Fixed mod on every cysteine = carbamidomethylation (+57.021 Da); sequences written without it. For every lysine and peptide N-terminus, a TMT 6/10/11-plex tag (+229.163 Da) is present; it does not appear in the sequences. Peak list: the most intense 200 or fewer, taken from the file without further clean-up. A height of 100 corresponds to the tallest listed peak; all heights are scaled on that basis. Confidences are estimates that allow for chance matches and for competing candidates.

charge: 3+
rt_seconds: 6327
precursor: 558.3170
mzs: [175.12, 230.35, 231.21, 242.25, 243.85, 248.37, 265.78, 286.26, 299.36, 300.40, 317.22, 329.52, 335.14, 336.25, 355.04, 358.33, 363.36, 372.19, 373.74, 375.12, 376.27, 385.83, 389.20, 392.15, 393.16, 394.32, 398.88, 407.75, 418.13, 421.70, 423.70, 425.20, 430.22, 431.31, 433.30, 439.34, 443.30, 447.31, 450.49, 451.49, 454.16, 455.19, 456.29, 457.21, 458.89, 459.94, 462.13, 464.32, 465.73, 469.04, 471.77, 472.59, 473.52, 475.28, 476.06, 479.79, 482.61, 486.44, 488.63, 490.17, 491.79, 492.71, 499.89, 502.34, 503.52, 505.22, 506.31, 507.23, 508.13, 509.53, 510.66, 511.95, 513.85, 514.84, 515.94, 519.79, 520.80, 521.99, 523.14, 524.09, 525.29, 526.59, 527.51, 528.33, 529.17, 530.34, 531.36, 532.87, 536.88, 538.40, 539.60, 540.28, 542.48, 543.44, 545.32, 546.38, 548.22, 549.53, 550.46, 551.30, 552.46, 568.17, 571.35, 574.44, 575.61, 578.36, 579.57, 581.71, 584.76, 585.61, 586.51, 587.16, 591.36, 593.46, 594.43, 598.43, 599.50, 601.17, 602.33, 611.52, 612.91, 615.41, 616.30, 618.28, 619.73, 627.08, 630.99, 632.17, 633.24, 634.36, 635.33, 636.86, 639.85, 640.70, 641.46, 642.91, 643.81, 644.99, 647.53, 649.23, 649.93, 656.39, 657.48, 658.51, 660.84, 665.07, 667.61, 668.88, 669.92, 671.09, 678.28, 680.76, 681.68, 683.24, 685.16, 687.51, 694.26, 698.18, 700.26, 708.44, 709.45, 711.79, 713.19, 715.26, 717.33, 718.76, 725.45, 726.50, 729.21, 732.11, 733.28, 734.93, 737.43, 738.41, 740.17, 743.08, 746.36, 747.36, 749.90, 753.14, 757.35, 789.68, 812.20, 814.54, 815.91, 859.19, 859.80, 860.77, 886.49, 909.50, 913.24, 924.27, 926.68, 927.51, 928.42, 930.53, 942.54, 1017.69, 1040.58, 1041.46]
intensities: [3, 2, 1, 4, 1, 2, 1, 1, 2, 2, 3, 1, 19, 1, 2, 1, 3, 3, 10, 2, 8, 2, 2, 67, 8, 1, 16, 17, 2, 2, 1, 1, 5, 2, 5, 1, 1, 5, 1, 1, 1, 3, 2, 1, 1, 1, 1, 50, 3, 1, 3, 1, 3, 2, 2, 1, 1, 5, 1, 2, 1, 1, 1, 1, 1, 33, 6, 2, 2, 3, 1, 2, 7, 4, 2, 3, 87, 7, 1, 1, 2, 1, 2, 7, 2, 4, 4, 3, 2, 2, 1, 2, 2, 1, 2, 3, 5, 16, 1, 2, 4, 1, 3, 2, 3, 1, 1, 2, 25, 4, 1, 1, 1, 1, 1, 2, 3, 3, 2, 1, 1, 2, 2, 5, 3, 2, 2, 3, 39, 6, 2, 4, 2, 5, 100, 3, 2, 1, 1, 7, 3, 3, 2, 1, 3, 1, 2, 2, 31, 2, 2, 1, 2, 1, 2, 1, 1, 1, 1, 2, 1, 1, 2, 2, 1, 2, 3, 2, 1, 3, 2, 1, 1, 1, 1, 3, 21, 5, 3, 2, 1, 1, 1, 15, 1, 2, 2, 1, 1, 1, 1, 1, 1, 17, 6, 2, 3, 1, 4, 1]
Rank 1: QQIGSALIQLGCR
Confidence in the match: very strong
PTMs: only the fixed ones; Elemental formula: C68[13C]4H126N21[15N]O21S; Calculated monoisotopic mass: 1671.9293 Da; Explained intensity: 62%; Measured neutral mass: 1671.929 Da; Order taken from the database: Q1-G4
Ion assignments: [(175.12, "y1"), (335.14, "y2"), (392.15, "y3"), (505.22, "y4"), (633.24, "y5"), (746.36, "y6"), (373.74, "y6 2+"), (430.22, "y7 2+"), (465.73, "y8 2+"), (656.39, "b4"), (814.54, "b6"), (407.75, "b6 2+"), (927.51, "b7"), (464.32, "b7 2+"), (1040.58, "b8"), (520.80, "b8 2+"), (584.76, "b9 2+"), (641.46, "b10 2+"), (669.92, "b11 2+"), (398.88, "b6-H2O 2+"), (571.35, "a3"), (393.16, "y3 13C"), (506.31, "y4 13C"), (634.36, "y5 13C"), (747.36, "y6 13C"), (928.42, "b7 13C"), (1041.46, "b8 13C")]

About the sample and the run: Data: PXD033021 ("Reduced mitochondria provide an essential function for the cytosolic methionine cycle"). Material from Paratrimastix pyriformis was analysed. Differential centrifugation fractions (9 pellets plus cytosol); SP3 trypsin digestion; TMT10plex labelling; pooled and high-pH reversed-phase fractionated into 8 fractions; nanoLC on 50 cm EASY-Spray column, Orbitrap Fusion SPS-MS3. Sample details: material: cells; tmt channels: differential centrifugation subcellular fractions (LOPIT). Protease for the digest: trypsin. Fragmentation was carried out by CID, with Orbitrap Fusion as the instrument. Fragment masses are of low resolution, good to about 0.5 m/z.